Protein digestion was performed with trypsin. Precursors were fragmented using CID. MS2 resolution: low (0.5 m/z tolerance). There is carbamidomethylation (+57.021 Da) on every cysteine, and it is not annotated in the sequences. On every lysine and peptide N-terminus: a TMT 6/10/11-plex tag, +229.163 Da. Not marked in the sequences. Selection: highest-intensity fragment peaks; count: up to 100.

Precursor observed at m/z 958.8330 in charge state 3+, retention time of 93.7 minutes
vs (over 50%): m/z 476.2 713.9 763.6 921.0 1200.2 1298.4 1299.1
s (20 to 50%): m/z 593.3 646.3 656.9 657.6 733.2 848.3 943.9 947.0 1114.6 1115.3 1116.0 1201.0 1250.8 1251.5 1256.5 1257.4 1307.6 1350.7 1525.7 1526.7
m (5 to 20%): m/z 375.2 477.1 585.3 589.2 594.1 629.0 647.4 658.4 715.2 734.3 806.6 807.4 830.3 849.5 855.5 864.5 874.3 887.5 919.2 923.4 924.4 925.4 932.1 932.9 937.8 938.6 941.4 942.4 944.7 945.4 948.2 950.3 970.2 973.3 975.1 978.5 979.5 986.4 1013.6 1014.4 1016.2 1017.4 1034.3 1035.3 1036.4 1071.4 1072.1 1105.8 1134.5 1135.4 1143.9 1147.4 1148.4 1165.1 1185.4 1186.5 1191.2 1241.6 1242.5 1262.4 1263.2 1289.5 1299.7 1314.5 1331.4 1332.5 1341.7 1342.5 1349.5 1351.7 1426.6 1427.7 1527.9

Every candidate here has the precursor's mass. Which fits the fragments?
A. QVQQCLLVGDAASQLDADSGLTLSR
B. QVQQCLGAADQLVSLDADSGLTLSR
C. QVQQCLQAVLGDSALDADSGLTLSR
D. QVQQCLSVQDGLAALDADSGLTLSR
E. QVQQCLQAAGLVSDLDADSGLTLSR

Answer: E, QVQQCLQAAGLVSDLDADSGLTLSR. The number of matched b and y ions is 13 for A, 15 for B, 15 for C, 14 for D and 20 for E.

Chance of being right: 0.99
Labelled peaks: y3 375.2 | y4 476.2 | y4 iso1 477.1 | b3 585.3 | y5 589.2 | b8++ 593.3 | y6 646.3 | y6 iso1 647.4 | b10++ 657.6 | b11++ 713.9 | y7-H2O 715.2 | y7 733.2 | y7 iso1 734.3 | b12++ 763.6 | y8-H2O 830.3 | y8 848.3 | y8 iso1 849.5 | b14++ 864.5 | y9 919.2 | b15++ 921.0 | b16++ 978.5 | b6 986.4 | b17++ 1014.4 | y10-NH3 1017.4 | y10 1034.3 | b18++ 1071.4 | b7 1114.6 | b19++ 1115.3 | b20-H2O++ 1134.5 | b20++ 1143.9 | y11 1147.4 | y11 iso1 1148.4 | b8 1185.4 | b8 iso1 1186.5 | b21-H2O++ 1191.2 | b21++ 1200.2 | b22-H2O++ 1241.6 | b9 1256.5 | b9 iso1 1257.4 | y12 1262.4 | b23-H2O++ 1298.4 | b23++ 1307.6 | b24-H2O++ 1341.7 | y13 1349.5 | b24++ 1350.7 | b11 1426.6 | b11 iso1 1427.7 | b12 1525.7 | b12 iso1 1526.7